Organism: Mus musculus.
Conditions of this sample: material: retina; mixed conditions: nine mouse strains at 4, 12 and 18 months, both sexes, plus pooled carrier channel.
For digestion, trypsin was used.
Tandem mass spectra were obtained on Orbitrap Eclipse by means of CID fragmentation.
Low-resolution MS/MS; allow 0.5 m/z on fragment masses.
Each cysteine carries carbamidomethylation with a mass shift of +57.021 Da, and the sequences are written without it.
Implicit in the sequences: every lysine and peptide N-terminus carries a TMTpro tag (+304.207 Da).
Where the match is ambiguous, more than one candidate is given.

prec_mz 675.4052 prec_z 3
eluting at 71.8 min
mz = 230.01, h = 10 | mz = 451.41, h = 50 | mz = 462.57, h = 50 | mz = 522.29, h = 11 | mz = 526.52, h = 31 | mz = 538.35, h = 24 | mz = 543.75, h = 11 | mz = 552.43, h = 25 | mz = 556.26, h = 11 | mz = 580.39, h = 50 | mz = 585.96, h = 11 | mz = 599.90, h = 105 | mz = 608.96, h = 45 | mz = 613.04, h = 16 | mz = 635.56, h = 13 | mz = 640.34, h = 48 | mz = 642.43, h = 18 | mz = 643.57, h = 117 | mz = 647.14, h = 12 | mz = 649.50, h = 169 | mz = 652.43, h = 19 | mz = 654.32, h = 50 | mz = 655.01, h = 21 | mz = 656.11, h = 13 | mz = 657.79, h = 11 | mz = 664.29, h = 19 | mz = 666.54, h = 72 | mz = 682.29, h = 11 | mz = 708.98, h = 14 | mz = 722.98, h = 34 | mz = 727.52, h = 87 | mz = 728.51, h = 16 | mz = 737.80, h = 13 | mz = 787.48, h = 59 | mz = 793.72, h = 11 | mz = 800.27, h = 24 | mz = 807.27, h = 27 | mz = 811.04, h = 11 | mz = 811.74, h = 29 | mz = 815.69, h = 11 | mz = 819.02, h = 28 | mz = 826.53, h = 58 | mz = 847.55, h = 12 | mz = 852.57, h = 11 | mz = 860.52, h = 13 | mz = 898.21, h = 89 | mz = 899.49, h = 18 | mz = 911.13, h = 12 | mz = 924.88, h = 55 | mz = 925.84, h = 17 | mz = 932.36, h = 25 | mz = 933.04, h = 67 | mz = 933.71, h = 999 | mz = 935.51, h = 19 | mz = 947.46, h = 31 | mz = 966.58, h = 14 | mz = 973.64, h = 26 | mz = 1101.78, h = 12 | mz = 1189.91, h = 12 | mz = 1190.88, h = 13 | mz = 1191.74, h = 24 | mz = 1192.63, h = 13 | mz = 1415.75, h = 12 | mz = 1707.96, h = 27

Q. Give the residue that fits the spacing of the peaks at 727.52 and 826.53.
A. With a residue mass of 99.07, valine (V) matches the gap of 99.01.

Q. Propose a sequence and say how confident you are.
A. KGEQFVFEK
Reliability: firm

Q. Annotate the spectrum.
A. 451.41 = y1, 462.57 = b3^2, 526.52 = b4^2, 580.39 = y2, 599.90 = b5^2, 649.50 = b6^2, 722.98 = b7^2, 727.52 = y3, 728.51 = y3 M+1, 787.48 = b8^2, 826.53 = y4, 973.64 = y5